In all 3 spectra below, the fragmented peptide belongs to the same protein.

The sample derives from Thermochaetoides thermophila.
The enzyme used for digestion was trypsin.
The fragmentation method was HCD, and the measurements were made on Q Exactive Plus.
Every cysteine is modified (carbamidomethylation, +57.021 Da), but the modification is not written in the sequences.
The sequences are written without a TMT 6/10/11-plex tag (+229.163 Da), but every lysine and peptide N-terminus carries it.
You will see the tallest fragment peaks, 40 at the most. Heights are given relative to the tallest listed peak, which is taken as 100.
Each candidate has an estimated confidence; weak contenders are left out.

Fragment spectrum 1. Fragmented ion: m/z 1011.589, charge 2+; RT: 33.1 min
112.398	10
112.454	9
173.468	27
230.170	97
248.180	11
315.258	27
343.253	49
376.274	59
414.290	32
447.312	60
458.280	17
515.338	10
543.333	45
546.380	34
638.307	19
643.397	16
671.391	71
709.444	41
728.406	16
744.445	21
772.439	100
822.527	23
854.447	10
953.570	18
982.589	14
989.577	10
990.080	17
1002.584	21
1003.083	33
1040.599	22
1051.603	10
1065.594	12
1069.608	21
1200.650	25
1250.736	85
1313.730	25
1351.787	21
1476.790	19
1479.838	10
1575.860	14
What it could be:
1. LAEQTPLSMLYVAK - 99%
Marked peaks: 230.17 -> whole tag, 315.26 -> a(1), 343.25 -> b(1), 376.27 -> y(1), 414.29 -> b(2), 447.31 -> y(2), 515.34 -> a(3), 543.33 -> b(3), 546.38 -> y(3), 643.40 -> a(4), 671.39 -> b(4), 709.44 -> y(4), 744.45 -> a(5), 772.44 -> b(5), 822.53 -> y(5), 953.57 -> y(6), 1002.58 -> prec-H2O 2+, 1003.08 -> prec-NH3 2+, 1040.60 -> y(7), 1051.60 -> b(8)-H2O, 1069.61 -> b(8), 1200.65 -> b(9), 1250.74 -> y(9), 1313.73 -> b(10), 1351.79 -> y(10), 1476.79 -> b(11), 1479.84 -> y(11), 1575.86 -> b(12)

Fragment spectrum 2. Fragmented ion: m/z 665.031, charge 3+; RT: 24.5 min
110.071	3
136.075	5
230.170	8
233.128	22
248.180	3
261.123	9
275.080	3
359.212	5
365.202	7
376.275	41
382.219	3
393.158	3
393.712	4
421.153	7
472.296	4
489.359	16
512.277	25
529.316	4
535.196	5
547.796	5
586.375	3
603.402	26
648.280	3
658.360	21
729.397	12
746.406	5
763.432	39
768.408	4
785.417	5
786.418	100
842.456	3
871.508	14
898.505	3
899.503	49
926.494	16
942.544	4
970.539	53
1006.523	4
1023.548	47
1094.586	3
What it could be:
1. ELGEAGLAPYCNIK - 99%
Marked peaks: 136.08 -> Y immonium, 230.17 -> whole tag, 233.13 -> internal-PY-CO, 261.12 -> internal-PY, 275.08 -> internal-CN, 359.21 -> b(1), 376.28 -> y(1), 382.22 -> y(4) 2+, 421.15 -> internal-PYC, 472.30 -> b(2), 489.36 -> y(2), 512.28 -> y(6) 2+, 529.32 -> b(3), 535.20 -> internal-PYCN, 547.80 -> y(7) 2+, 586.38 -> y(3)-NH3, 603.40 -> y(3), 648.28 -> internal-PYCNI, 658.36 -> b(4), 729.40 -> b(5), 746.41 -> y(4)-NH3, 763.43 -> y(4), 768.41 -> b(6)-H2O, 786.42 -> b(6), 871.51 -> a(7), 899.50 -> b(7), 926.49 -> y(5), 942.54 -> a(8), 970.54 -> b(8), 1006.52 -> y(6)-NH3, 1023.55 -> y(6), 1094.59 -> y(7)

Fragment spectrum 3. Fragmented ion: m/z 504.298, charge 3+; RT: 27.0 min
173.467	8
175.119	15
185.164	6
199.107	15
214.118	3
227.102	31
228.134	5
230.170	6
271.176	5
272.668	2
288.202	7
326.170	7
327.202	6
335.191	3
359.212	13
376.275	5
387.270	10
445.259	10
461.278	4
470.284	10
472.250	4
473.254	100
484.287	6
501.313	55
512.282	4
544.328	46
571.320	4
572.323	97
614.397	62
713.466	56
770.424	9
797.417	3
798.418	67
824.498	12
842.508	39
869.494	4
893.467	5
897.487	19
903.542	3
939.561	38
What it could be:
1. ENVPEVINVLR - 99%
Marked peaks: 175.12 -> y(1), 199.11 -> internal-PE-CO, 214.12 -> internal-NV, 227.10 -> internal-PE, 228.13 -> internal-IN, 230.17 -> whole tag, 271.18 -> y(2)-NH3, 288.20 -> y(2), 326.17 -> internal-VPE, 327.20 -> internal-VIN, 359.21 -> b(1), 387.27 -> y(3), 445.26 -> a(2), 461.28 -> y(8)-H2O 2+, 470.28 -> y(8) 2+, 473.25 -> b(2), 484.29 -> y(4)-NH3, 501.31 -> y(4), 544.33 -> a(3), 572.32 -> b(3), 614.40 -> y(5), 713.47 -> y(6), 770.42 -> a(5), 798.42 -> b(5), 824.50 -> y(7)-H2O, 842.51 -> y(7), 869.49 -> a(6), 897.49 -> b(6), 939.56 -> y(8)

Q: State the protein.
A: aldehyde dehydrogenase (NAD(+)) (CTHT_0024230, G0S5B6, Chaetomium thermophilum).

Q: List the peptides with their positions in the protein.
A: ENVPEVINVLR (118-128), LAEQTPLSMLYVAK (191-204), ELGEAGLAPYCNIK (476-489).

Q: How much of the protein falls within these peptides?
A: Of the 497 residues in the protein, the peptides cover 39, or 8%.